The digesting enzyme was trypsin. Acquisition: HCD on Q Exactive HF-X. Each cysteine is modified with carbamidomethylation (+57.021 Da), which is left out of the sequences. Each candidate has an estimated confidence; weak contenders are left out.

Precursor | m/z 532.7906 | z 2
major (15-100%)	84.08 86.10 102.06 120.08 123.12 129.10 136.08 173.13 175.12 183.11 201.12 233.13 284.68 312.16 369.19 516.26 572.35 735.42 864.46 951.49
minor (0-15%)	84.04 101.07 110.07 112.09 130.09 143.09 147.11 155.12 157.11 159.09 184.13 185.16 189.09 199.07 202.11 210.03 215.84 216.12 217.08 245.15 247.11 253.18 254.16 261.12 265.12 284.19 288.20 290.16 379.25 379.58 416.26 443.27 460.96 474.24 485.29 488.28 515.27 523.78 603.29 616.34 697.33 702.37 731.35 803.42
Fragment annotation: 84.04 is immonium E-18, 86.10 is immonium L/I, 101.07 is immonium Q, 102.06 is immonium E, 112.09 is immonium R-17, 136.08 is immonium Y, 157.11 is y1-18, 173.13 is a2, 175.12 is y1, 183.11 is b2-18, 189.09 is internal SE-28, 199.07 is internal SE-18, 201.12 is b2, 217.08 is internal SE, 288.20 is y2, 312.16 is b3-18, 416.26 is y3, 572.35 is y5, 735.42 is y6, 864.46 is y7, 951.49 is y8
Best match: LSEYGVQLR
Conf.: high
Elemental formula: C47H77N13O15
Calculated monoisotopic mass: 1063.5662 Da
Precursor mass error: +0.4 ppm
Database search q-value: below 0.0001
Neutral mass: 1063.567 Da